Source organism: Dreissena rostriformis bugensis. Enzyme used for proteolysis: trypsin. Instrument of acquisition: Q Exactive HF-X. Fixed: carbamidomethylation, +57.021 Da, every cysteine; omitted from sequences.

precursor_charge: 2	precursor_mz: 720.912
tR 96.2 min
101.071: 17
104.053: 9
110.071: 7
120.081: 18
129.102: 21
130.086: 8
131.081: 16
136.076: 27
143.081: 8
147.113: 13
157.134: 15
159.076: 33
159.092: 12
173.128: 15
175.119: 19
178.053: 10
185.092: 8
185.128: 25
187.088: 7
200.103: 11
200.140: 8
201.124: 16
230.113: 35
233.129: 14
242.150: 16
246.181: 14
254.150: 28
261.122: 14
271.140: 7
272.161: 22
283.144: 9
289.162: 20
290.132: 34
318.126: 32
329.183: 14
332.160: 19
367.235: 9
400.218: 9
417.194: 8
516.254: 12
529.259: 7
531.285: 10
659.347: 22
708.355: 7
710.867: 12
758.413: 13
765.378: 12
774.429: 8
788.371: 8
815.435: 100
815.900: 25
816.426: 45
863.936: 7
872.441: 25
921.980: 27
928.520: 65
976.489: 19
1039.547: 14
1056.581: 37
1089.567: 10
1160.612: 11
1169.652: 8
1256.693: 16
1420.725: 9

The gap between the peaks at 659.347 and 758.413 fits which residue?
A difference of 99.066 is observed; it matches valine (V), residue mass 99.068.

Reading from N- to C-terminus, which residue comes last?
The residue is arginine (R).

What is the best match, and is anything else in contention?
IASLQLGVQELNR
ID confidence: secure

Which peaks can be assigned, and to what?
- 175.119: y1
- 289.162: y2
- 531.285: y4
- 659.347: y5
- 758.413: y6
- 815.435: y7
- 928.520: y8
- 1056.581: y9
- 1169.652: y10
- 1256.693: y11
- 185.128: b2
- 272.161: b3
- 1039.547: y9-NH3
- 254.150: b3-H2O
- 367.235: b4-H2O
- 157.134: a2
- 329.183: internal-SLQ
- 400.218: internal-ASLQ
- 101.071: imm(Q)

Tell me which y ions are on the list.
y1, y2, y4, y5, y6, y7, y8, y9, y10 and y11.

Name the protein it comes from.
Laminin subunit beta-1 (DPMN_004230, A0A9D4RVI1, Dreissena polymorpha), residues 1305 to 1317.

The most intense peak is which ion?
The ion observed at m/z 815.435 is y7. It represents the last 7 residues (GVQELNR), charge 1+.